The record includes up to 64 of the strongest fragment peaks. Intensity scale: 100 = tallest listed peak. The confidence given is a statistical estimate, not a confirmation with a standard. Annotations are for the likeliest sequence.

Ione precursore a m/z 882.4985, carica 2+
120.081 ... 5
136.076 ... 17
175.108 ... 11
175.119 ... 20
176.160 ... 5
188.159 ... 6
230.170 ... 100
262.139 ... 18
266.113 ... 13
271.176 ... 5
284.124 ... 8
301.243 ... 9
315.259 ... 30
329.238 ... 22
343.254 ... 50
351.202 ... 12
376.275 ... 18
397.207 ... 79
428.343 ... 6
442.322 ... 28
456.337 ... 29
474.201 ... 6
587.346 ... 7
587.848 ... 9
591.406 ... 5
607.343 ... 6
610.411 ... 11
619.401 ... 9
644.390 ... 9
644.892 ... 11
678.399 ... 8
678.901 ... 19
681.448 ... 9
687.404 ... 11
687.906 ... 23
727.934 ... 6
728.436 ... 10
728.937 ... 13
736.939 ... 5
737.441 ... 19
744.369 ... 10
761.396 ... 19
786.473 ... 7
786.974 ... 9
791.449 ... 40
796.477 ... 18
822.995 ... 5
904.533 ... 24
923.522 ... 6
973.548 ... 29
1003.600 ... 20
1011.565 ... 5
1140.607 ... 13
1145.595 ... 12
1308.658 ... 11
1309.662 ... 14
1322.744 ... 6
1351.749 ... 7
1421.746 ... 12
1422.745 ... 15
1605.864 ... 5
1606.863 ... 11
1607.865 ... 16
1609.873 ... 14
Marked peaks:
175.119  y1 +R
761.396  y7
973.548  y9 +LV
1145.595  y11 +GD
1308.658  y12 +Y
1421.746  y13 +L
343.254  b1 +(tmt)-L
456.337  b2 +L
619.401  b3 +Y
791.449  b5 +GD
904.533  b6 +L
1003.600  b7 +V
271.176  y2-17
744.369  y7-17
315.259  a1
428.343  a2
591.406  a3
474.201  int PTSGM
136.076  imm Y
230.170  cleaved tag
1309.662  y12 isotope
1422.745  y13 isotope
Likeliest peptide: (tmt)-LLYGDLVPTSGMIR [secure, 99%]
Theoretical neutral mass: 1762.9854 Da | Precursor mass error: -1.7 ppm | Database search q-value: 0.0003 | Measured neutral mass: 1762.982 Da | Order not shown by the fragments: G4-D5, P8-I13

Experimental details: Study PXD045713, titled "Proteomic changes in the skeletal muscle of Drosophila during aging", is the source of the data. Taxon: Drosophila melanogaster. The sample: run type: fraction series; strain: w1118; material: thorax (skeletal muscle), male; mixed conditions: age 1 week and 8 weeks; fraction: 10. Proteins were cut into peptides with trypsin. Acquisition: HCD on Orbitrap Fusion.